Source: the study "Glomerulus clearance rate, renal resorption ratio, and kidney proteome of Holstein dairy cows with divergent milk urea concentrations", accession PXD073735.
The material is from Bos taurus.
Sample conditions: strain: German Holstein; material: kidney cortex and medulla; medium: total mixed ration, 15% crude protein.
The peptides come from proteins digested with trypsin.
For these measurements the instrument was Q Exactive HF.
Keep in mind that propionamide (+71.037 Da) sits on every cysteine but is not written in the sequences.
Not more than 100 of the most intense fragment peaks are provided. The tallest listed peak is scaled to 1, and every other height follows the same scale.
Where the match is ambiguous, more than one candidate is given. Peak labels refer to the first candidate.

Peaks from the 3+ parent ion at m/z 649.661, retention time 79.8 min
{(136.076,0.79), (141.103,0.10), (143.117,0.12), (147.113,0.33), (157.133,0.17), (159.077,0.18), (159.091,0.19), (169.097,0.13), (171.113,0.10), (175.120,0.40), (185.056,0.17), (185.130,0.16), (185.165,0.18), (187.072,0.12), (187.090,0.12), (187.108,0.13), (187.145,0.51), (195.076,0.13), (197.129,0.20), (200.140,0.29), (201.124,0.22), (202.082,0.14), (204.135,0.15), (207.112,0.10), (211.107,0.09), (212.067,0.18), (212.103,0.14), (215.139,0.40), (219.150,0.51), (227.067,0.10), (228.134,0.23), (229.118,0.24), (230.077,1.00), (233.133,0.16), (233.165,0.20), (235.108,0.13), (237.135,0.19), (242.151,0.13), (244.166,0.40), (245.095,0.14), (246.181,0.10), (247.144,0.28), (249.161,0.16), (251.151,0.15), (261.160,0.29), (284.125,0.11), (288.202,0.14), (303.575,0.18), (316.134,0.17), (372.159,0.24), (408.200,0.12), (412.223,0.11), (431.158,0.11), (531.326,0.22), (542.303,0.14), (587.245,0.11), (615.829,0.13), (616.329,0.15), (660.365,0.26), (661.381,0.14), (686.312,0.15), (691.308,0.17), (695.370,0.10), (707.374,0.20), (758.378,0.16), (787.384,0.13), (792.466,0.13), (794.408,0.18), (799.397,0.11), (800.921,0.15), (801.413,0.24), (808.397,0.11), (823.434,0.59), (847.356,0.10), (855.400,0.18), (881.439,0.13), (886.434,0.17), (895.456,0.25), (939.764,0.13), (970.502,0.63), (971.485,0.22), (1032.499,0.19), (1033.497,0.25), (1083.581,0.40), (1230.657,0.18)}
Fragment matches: Y immonium (136.076), y1 (175.120), y3-NH3++ (200.140), a2 (202.082), b2-H2O (212.067), b2 (230.077), int M[Oxidation]LF (408.200), y6++ (412.223), y4 (531.326), y8++ (542.303), y9++ (615.829), y9++ M+1 (616.329), y5 (660.365), y12-H2O++ (800.921), y12-NH3++ (801.413), y6 (823.434), y7 (970.502), y8 (1083.581), y9 (1230.657)
Putative peptide: DNVQM[Oxidation]LFLFYEDIKR - 99%
PTMs: oxidation on M5
Calculated monoisotopic mass: 1945.9608 Da
Bonds covered: 8 of 14
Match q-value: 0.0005
Taxon: Bos taurus
Order not shown by the fragments: D1-N2, V3-L6, D12-K14
Further peaks fit a co-eluting peptide: TLDPM[Oxidation]AIFFTSGTTGFPK, 3+, precursor 649.66. Ions: y1 (147.113), b2 (215.139), y2 (244.166), y7 (707.374), b7 (758.378), y8 (794.408), y9 (895.456)